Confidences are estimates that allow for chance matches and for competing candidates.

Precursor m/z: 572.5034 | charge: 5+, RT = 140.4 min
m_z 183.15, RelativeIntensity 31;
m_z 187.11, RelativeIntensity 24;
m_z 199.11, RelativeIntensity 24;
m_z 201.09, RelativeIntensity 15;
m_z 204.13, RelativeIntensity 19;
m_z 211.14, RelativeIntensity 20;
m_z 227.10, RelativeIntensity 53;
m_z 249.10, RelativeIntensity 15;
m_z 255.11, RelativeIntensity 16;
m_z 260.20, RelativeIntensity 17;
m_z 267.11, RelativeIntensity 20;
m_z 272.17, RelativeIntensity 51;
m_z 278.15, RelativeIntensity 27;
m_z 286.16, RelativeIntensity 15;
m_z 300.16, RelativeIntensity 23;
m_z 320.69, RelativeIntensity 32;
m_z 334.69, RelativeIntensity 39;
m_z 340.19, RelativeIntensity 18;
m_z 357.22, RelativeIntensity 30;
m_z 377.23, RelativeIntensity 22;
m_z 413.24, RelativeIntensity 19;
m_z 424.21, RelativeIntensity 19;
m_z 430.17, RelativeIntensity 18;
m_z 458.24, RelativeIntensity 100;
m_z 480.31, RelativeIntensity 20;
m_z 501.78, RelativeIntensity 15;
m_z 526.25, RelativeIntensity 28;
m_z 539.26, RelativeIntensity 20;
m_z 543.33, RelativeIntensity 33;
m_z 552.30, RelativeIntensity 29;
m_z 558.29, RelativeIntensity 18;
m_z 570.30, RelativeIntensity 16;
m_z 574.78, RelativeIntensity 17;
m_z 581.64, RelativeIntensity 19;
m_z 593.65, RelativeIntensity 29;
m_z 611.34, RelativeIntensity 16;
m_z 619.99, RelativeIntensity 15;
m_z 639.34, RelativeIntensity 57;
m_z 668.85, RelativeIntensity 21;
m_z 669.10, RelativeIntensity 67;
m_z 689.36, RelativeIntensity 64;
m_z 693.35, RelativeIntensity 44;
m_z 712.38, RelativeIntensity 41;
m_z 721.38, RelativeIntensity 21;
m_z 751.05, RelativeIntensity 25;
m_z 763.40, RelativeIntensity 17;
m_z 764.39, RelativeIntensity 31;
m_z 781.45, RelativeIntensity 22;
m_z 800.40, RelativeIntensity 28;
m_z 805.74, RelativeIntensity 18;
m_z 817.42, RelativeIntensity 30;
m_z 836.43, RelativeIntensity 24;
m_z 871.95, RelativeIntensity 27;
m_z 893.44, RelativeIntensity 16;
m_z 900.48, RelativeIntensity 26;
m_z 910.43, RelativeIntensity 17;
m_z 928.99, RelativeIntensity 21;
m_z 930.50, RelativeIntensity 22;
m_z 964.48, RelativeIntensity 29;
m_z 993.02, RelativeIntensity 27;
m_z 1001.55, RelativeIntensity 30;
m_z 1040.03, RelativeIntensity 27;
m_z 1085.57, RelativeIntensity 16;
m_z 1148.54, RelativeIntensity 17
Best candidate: SVDRIPIGNEHRGPVTEALQHEYLK [90%]
Elemental formula: C125H200N38O39
Monoisotopic mass: 2857.4835 Da
Precursor mass error: -1.0 ppm
Cleavages seen: 11 of 24
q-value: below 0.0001
Organism: Chlorobaculum tepidum
Observed mass: 2857.481 Da
What each peak is: 187.11 b2, 260.20 y2, 286.16 b5++, 334.69 b6++, 430.17 internal HEY, 458.24 b4, 552.30 y4, 611.34 internal PVTEAL, 619.99 b17+++, 689.36 y5, 693.35 y18+++, 763.40 y20+++, 781.45 b7, 800.40 y6-NH3, 817.42 y6, 930.50 y7, 1001.55 y8, 1085.57 b20++

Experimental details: Biological source: Chlorobaculum tepidum TLS. Proteolysis was carried out with trypsin. Dissociation method: HCD.